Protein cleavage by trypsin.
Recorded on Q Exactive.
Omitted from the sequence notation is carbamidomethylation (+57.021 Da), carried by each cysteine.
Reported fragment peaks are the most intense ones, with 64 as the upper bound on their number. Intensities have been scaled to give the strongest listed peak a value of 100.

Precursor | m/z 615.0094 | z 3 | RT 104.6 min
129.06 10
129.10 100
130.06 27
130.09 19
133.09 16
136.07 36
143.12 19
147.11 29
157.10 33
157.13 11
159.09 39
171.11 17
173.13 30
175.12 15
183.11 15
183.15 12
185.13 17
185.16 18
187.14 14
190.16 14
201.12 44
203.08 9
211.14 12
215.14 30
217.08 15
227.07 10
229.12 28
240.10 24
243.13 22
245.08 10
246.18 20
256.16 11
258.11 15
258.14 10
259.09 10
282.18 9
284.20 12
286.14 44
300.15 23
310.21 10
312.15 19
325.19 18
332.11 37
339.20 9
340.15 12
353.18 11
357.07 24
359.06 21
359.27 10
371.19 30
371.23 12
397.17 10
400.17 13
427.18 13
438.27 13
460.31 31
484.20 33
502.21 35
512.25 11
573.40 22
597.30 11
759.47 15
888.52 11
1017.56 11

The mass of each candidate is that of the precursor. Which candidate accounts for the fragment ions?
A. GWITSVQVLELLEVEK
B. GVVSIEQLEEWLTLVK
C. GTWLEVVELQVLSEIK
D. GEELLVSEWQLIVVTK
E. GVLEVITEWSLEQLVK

GVVSIEQLEEWLTLVK, candidate B.

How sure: 0.99
Assignments:
129.10	a2
130.09	y1-NH3
147.11	y1
157.10	b2
159.09	imm(W)
246.18	y2
256.16	b3
325.19	b4-H2O
353.18	internal-IEQ-H2O
359.27	y3
371.19	internal-IEQ
371.23	y6-H2O²⁺
438.27	b5-H2O
460.31	y4
573.40	y5
759.47	y6
888.52	y7
1017.56	y8